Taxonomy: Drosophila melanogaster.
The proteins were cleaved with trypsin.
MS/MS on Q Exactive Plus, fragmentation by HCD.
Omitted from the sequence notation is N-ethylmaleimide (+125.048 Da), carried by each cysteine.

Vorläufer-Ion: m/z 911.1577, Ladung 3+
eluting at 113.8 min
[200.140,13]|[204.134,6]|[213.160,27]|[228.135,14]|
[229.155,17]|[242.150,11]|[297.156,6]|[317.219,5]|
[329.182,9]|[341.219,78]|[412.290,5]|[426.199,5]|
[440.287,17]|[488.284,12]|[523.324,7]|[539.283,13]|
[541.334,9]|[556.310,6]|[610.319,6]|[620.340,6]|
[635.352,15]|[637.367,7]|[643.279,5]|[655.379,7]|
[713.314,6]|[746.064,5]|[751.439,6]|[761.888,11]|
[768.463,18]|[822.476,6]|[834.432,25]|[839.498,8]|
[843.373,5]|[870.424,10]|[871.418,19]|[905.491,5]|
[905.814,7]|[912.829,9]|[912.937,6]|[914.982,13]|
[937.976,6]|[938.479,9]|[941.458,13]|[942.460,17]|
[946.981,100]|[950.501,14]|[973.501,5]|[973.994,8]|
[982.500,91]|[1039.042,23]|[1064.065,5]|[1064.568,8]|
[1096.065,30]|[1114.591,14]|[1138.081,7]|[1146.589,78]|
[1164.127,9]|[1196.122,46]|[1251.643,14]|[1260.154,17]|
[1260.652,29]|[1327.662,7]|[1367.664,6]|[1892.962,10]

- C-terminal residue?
  Lysine, symbol K.

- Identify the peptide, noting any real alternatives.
  VIQVTNIAPQATKDQM(ox)QTLFGNIGK - 99%

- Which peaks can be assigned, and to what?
  y17++	946.981
y18++	982.500
y21++	1146.589
b3	341.219
y22++	1196.122
y20++	1096.065
y23++ isotope	1260.652
b2	213.160
y15++	834.432
y19++	1039.042
b7	768.463
y23++	1260.154
b4	440.287
y6	635.352
y21-CH4SO++	1114.591
y23-NH3++	1251.643
internal-QV	228.135
y18-CH4SO++	950.501
internal-QV-CO	200.140
y17-CH4SO++	914.982
y5	488.284
internal-IQ	242.150
y17	1892.962
y22-CH4SO++	1164.127
y17-H2O++ isotope	938.479
internal-QVT	329.182
b5	541.334
y20-CH4SO++ isotope	1064.568
b8	839.498
y18-NH3++	973.994
b6	655.379
y21-NH3++	1138.081
b5-H2O	523.324
b6-H2O	637.367
internal-APQ	297.156
b7-NH3	751.439
b8-NH3	822.476
y17-H2O++	937.976
y12	1367.664
y2	204.134
y20-CH4SO++	1064.065
a4	412.290
y3	317.219
y18-H2O++	973.501

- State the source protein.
  Splicing factor SRp54 (Srp54, O61646), residues 9 to 33.

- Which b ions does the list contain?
  b2, b3, b4, b5, b6, b7 and b8.

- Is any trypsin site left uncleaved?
  1 left uncut: after K13.